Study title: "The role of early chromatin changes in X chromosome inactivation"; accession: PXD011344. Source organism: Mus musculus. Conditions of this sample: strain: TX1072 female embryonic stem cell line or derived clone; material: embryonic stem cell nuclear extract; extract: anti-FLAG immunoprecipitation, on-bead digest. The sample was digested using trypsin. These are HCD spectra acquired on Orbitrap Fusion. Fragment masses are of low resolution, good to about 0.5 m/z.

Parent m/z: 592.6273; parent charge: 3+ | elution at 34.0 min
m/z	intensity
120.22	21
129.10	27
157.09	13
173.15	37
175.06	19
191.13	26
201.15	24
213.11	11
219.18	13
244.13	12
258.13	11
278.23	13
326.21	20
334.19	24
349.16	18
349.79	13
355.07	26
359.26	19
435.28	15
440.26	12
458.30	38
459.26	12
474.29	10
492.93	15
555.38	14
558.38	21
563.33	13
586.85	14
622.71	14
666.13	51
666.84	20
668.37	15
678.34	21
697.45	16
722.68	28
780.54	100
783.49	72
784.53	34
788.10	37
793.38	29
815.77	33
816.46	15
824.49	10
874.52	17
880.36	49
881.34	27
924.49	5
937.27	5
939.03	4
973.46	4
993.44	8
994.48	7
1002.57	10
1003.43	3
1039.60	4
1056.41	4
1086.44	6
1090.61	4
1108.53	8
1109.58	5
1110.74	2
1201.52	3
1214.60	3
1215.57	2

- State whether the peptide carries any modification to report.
  None.

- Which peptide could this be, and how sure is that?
  KESLPLDLSDDQSNSK
Match probability: 0.99
Alternative assignments: none found

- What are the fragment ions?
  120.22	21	unknown
129.10	27	y1-H2O
157.09	13	unknown
173.15	37	b3^2+
175.06	19	unknown
191.13	26	unknown
201.15	24	unknown
213.11	11	unknown
219.18	13	unknown
244.13	12	unknown
258.13	11	b2
278.23	13	b5^2+
326.21	20	unknown
334.19	24	unknown
349.16	18	unknown
349.79	13	unknown
355.07	26	unknown
359.26	19	unknown
435.28	15	y4
440.26	12	unknown
458.30	38	b4
459.26	12	b4 M+1
474.29	10	unknown
492.93	15	unknown
555.38	14	b5
558.38	21	unknown
563.33	13	y5
586.85	14	prec-H2O^3+
622.71	14	unknown
666.13	51	unknown
666.84	20	unknown
668.37	15	b6
678.34	21	y6
697.45	16	unknown
722.68	28	unknown
780.54	100	unknown
783.49	72	b7
784.53	34	b7 M+1
788.10	37	unknown
793.38	29	y7
815.77	33	b15^2+
816.46	15	unknown
824.49	10	y15^2+
874.52	17	unknown
880.36	49	y8
881.34	27	y8 M+1
924.49	5	unknown
937.27	5	unknown
939.03	4	unknown
973.46	4	unknown
993.44	8	y9
994.48	7	unknown
1002.57	10	unknown
1003.43	3	unknown
1039.60	4	unknown
1056.41	4	unknown
1086.44	6	unknown
1090.61	4	y10-H2O
1108.53	8	y10
1109.58	5	y10 M+1
1110.74	2	unknown
1201.52	3	unknown
1214.60	3	unknown
1215.57	2	unknown

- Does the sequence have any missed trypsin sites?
  Missed after K1; count 1.